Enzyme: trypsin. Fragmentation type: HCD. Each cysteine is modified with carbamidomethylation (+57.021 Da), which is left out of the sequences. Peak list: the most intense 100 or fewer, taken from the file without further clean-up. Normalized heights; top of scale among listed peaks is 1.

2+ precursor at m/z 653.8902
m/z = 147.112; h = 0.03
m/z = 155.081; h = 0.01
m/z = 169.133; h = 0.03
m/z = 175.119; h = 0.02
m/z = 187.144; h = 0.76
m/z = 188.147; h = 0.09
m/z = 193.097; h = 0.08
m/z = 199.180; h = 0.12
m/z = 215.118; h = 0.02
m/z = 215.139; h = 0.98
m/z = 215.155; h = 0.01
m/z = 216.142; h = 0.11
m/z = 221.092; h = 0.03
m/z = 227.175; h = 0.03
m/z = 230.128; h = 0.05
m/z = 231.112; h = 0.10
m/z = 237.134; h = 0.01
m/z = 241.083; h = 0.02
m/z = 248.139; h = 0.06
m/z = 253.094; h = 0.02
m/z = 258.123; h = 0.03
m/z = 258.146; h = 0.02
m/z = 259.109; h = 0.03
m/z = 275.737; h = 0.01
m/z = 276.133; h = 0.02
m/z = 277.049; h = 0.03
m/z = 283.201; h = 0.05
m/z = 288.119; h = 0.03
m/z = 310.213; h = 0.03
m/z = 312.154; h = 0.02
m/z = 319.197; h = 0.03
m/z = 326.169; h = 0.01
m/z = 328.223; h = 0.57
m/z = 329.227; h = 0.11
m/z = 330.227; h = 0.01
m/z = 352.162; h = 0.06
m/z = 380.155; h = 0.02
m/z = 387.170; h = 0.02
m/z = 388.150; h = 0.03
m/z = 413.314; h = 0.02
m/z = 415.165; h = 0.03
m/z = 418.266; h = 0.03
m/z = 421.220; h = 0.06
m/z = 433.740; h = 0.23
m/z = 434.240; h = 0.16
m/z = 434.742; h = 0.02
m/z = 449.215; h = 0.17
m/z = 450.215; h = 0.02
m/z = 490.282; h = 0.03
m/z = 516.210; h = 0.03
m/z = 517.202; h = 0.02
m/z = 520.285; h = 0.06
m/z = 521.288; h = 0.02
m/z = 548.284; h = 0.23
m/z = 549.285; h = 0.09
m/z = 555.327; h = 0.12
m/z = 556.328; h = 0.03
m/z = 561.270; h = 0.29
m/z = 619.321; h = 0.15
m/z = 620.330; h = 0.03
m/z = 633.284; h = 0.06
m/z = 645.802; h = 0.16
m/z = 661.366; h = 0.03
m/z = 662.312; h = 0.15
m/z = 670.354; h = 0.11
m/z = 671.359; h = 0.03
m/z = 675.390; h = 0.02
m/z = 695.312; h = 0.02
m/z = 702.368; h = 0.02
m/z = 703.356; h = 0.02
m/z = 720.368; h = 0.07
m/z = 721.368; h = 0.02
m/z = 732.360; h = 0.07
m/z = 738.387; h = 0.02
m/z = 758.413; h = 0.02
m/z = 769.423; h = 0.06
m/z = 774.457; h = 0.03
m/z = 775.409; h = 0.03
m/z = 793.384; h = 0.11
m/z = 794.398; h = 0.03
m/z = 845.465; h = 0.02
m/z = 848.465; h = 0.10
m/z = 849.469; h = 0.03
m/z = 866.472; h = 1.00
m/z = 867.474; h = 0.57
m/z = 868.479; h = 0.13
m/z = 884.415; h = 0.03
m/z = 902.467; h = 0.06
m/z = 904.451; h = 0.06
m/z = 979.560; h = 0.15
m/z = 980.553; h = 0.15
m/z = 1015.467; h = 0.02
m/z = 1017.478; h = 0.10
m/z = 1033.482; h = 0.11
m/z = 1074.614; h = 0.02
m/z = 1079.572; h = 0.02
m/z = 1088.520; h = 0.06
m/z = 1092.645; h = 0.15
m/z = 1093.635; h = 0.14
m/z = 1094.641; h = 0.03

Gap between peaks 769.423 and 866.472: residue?
The gap is 97.049, which matches proline (P), residue mass 97.053.

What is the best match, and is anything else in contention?
- TILLPVDHVATK - 0.99

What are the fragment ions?
y1 147.112, a2 187.144, a2 iso1 188.147, internal IL-CO 199.180, b2 215.139, b2 iso1 216.142, internal IL 227.175, internal HV 237.134, internal DH 253.094, b3-H2O 310.213, internal PVD 312.154, y3 319.197, b3 328.223, b3 iso1 329.227, internal VDH 352.162, y4 418.266, y8++ 433.740, y8++ iso1 434.240, y8++ iso2 434.742, internal PVDH 449.215, internal PVDH iso1 450.215, y9++ 490.282, internal PVDHV 548.284, internal PVDHV iso1 549.285, y5 555.327, y5 iso1 556.328, internal PVDHVA 619.321, internal PVDHVA iso1 620.330, y6 670.354, y6 iso1 671.359, y7 769.423, y8-H2O 848.465, y8-H2O iso1 849.469, y8 866.472, y8 iso1 867.474, y8 iso2 868.479, y9 979.560, y10 1092.645